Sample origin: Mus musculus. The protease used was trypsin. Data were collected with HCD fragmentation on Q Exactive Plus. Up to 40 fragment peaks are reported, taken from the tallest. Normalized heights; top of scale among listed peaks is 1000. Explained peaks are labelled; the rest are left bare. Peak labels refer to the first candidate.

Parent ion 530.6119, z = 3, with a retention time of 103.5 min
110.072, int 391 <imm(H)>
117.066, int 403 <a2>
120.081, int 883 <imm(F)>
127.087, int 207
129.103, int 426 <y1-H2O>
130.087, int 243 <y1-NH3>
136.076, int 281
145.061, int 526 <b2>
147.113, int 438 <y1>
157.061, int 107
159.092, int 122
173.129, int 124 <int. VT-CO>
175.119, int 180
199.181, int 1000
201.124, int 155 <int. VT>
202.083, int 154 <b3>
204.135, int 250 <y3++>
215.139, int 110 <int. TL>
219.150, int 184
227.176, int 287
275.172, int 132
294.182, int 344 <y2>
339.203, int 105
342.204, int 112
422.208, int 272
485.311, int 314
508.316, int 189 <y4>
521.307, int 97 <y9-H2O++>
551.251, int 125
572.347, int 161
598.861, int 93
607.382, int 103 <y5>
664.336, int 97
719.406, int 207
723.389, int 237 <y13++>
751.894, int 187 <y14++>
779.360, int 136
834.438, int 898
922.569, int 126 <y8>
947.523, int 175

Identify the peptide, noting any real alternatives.
SGGDVDHTTLVTLFK
Estimated probability: 99%
Probably mixed in: NSDMHLLDLESMGK/3 at m/z 530.59, with y4 422.208, y5 551.251, y6 664.336, y7 779.360